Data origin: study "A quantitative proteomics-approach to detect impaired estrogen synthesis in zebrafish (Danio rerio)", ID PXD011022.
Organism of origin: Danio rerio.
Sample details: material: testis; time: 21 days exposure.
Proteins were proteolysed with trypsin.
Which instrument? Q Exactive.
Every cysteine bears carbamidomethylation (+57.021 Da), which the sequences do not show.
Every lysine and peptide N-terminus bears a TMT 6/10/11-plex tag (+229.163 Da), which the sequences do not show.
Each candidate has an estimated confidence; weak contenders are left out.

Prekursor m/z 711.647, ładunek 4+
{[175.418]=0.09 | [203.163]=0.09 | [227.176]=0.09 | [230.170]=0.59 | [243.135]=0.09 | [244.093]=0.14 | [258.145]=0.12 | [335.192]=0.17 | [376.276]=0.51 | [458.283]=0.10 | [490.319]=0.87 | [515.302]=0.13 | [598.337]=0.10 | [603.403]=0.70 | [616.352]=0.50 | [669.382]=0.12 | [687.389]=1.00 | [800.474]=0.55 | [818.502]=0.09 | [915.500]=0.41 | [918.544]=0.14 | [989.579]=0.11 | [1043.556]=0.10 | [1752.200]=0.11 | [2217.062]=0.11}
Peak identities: 227.176 (int(IL)), 230.170 (intact tag), 243.135 (int(LE)), 244.093 (int(DQ)), 258.145 (int(VGT)), 376.276 (y1), 458.283 (b2), 490.319 (y2), 515.302 (b3), 598.337 (b4-18), 603.403 (y3), 616.352 (b4), 669.382 (b5-18), 687.389 (b5), 800.474 (b6), 915.500 (b7), 918.544 (y6), 989.579 (y7), 1043.556 (b8)
Putative peptide: EVGTAIDQATGVILEQATDVLNK
Conf.: 99%
PTMs: only the fixed ones | Protein match: Atlastin-3 isoform X1 (atl3, A0AC58H670) | Location: 476-498 | Precursor neutral mass: 2842.559 Da | Order not fixed by the main ion series: E1-V2, A9-Q16, T18-V20